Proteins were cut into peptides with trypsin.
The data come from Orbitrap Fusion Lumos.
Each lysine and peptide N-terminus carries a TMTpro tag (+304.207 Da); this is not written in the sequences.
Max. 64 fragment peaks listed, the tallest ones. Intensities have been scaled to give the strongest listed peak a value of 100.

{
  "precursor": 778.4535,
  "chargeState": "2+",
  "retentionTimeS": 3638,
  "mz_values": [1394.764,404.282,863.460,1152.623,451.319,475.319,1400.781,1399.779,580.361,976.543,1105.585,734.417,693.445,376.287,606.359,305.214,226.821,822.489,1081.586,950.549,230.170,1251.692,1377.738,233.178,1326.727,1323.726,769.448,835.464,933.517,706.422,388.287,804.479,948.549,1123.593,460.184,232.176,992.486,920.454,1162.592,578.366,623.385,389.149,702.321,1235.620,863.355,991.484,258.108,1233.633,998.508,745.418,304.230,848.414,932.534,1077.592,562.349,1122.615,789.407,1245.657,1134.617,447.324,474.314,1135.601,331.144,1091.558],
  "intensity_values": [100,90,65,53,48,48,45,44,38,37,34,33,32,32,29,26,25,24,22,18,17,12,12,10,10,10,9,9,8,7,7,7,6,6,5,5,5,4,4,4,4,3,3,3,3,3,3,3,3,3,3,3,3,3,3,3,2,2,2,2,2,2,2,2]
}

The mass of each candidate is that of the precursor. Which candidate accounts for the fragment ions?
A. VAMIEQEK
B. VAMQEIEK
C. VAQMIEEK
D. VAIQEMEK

The answer is VAMQEIEK, option B. Looking at matched b and y ions, we get 10 for A, 14 for B, 10 for C and 8 for D.

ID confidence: secure, 99%
Matched peaks:
b1+ 404.282
b5+ 863.460
y7+ 1152.623
y1+ 451.319
b2+ 475.319
y2+ 580.361
b6+ 976.543
b7+ 1105.585
b4+ 734.417
y3+ 693.445
a1+ 376.287
b3+ 606.359
intact tag 305.214
y4+ 822.489
y6+ 1081.586
y5+ 950.549
precursor-H2O++ 769.448
a5+ 835.464
y5-NH3+ 933.517
a4+ 706.422
y4-H2O+ 804.479
a6+ 948.549
internal AMQE 460.184
a3+ 578.366
internal MQE 389.149
internal QE 258.108
y5-H2O+ 932.534
a7+ 1077.592
y2-H2O+ 562.349
y7-H2O+ 1134.617
a2+ 447.324
y7-NH3+ 1135.601
internal AMQ 331.144